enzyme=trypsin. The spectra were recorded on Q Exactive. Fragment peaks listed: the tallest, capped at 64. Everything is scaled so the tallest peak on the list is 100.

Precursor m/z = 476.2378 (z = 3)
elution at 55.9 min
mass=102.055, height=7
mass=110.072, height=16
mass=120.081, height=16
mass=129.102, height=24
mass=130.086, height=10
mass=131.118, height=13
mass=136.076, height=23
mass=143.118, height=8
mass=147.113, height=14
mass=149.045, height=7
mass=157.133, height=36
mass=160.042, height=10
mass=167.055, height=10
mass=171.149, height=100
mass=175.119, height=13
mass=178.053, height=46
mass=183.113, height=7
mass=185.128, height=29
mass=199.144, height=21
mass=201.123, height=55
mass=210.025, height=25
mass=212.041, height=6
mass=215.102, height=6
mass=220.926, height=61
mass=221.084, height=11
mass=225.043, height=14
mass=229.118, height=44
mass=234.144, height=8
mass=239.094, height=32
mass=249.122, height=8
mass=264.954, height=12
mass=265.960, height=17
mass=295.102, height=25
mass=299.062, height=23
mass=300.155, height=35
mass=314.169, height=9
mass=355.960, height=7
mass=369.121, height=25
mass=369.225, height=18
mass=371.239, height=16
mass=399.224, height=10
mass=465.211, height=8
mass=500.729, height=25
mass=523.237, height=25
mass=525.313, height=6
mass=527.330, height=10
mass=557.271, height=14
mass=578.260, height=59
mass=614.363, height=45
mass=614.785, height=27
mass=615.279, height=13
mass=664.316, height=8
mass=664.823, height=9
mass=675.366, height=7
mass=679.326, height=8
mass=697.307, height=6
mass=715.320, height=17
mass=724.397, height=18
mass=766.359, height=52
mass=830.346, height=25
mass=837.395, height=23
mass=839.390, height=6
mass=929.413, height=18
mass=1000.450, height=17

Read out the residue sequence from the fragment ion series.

The precursor ion (m/z 476.2378, charge 3+) has a neutral mass of 1425.692 Da.

y ions read from the C-terminal end; the starting point is water plus a proton (19.018):
y1 147.113: +128.095 = K
y2 234.144: +87.031 = S
y ion 578.260: +344.116 = a stretch of undetermined residues
y ion 715.320: +137.060 = H
y ion 830.346: +115.026 = D
y ion 929.413: +99.067 = V
y ion 1000.450: +71.037 = A
Subtracting the last y ion from MH+: 426.25 = a stretch of undetermined residues

Stepping through the b ions from the N-terminus, beginning from a proton (1.007):
b2 199.144: +198.137 = a gap consistent with V + V
b3 314.169: +115.025 = D

The complement of y 1000.450 lies 113.09 from b 314.169: L/I

Sequence with mass gaps: [198.137 Da]DLAVDH[344.116 Da]SK. L = Leu or Ile.

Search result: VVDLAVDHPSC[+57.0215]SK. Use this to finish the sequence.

- VV: calculated 198.137, observed 198.137
- PSC[+57.0215]: calculated 344.115, observed 344.116
Whole peptide: calculated 1425.692 Da, measured 1425.692.

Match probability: 99%
Fragment annotation: 110.072 [Imm-H]; 129.102 [y1-H2O]; 130.086 [y1-NH3]; 147.113 [y1]; 171.149 [a2]; 199.144 [b2]; 234.144 [y2]; 300.155 [internal-DLA]; 314.169 [b3]; 399.224 [internal-VDLA]; 465.211 [y8²⁺]; 500.729 [y9²⁺]; 557.271 [y10²⁺]; 578.260 [y5]; 614.785 [y11²⁺]; 664.316 [y12²⁺]; 664.823 [y12²⁺ isotope]; 697.307 [y6-H2O]; 715.320 [y6]; 830.346 [y7]; 929.413 [y8]; 1000.450 [y9]